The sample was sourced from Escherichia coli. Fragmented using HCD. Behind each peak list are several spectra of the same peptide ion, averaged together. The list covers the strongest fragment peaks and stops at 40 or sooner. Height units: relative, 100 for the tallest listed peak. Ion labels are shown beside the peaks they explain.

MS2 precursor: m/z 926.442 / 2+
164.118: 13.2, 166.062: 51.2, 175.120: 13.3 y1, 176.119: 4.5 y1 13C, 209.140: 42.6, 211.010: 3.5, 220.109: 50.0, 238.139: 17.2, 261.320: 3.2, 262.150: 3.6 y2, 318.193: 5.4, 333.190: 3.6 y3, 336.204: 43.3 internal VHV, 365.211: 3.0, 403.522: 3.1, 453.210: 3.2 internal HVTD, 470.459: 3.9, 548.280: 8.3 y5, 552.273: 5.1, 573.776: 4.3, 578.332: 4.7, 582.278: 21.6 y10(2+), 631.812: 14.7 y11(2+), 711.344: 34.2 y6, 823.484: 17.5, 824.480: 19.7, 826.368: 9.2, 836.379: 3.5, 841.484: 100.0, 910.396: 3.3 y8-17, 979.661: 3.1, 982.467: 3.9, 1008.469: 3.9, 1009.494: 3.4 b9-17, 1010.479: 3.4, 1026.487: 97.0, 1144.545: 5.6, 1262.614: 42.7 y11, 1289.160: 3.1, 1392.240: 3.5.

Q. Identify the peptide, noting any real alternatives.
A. M(+15.99)TQGRVHVTDYTNASR
Chance of being right: 99%

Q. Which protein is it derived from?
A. Glycerol kinase (glpK, P0A6F3), residues 174 to 189.

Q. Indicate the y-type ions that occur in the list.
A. y1, y2, y3, y5, y6, y10 and y11.